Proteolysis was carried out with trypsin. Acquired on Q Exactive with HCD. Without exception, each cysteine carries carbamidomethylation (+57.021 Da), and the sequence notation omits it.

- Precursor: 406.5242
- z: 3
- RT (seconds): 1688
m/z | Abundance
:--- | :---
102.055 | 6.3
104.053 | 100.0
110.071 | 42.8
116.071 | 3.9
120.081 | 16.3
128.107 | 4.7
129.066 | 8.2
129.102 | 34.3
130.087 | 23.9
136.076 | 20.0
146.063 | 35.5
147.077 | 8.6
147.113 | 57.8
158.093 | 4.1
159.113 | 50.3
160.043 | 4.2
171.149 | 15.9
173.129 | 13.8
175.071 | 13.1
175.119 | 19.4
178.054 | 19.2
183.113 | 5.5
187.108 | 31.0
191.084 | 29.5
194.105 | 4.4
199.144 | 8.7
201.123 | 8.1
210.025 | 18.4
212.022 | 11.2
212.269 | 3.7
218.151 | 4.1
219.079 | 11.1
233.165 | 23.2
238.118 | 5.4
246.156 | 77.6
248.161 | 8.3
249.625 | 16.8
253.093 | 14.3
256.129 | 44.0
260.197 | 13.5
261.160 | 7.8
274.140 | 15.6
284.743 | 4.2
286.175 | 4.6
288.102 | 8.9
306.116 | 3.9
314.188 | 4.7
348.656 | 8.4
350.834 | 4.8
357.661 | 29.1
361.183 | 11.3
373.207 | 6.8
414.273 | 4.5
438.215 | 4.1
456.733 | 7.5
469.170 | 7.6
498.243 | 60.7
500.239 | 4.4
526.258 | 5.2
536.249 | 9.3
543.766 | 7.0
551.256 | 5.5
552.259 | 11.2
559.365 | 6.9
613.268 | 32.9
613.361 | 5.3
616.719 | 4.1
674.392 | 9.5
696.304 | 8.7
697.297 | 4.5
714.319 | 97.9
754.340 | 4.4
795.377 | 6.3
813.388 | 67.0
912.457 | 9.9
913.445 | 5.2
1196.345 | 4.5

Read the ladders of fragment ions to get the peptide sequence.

Precursor m/z = 406.5242, charge = 3+, neutral mass = 1216.551 Da.

y series, reading in from the C-terminus, initial value water plus a proton (19.018):
y1 175.119: +156.101 = R
y2 246.156: +71.037 = A
y3 361.183: +115.027 = D
y4 498.243: +137.060 = H
y5 613.268: +115.025 = D
y6 714.319: +101.051 = T
y7 813.388: +99.069 = V
y8 912.457: +99.069 = V
MH+ - last y ion: 305.10 = a gap of unknown composition

The b series goes from the N-terminus, and its starting value is a proton (1.007):
b2 219.079: +218.072 = a mass that would fit A + M(+15.99), or M + S
b3 306.116: +87.037 = S

From these steps alone: [gap 218.072]SVVTDHDAR.

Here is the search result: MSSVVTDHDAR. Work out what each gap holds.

- MS: calculated 218.073, observed 218.072
Whole peptide: calculated 1216.551 Da, measured 1216.551.

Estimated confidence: 0.99
Peak identities: 175.12 = y1; 246.16 = y2; 361.18 = y3; 498.24 = y4; 249.63 = y4(2+); 613.27 = y5; 714.32 = y6; 357.66 = y6(2+); 813.39 = y7; 912.46 = y8; 456.73 = y8(2+); 500.24 = y9(2+); 543.77 = y10(2+); 219.08 = b2; 306.12 = b3; 158.09 = y1-NH3; 696.30 = y6-H2O; 697.30 = y6-NH3; 348.66 = y6-H2O(2+); 795.38 = y7-H2O; 288.10 = b3-H2O; 191.08 = a2; 147.08 = int(SS-CO); 159.11 = int(SV-CO); 171.15 = int(VV-CO); 173.13 = int(VT-CO); 175.07 = int(SS); 183.11 = int(VT-H2O); 187.11 = int(SV); 199.14 = int(VV); 201.12 = int(VT); 253.09 = int(DH); 256.13 = int(SSV-H2O); 274.14 = int(SSV); 286.18 = int(SVV); 373.21 = int(SSVV); 469.17 = int(TDHD); 104.05 = imm(M); 110.07 = imm(H)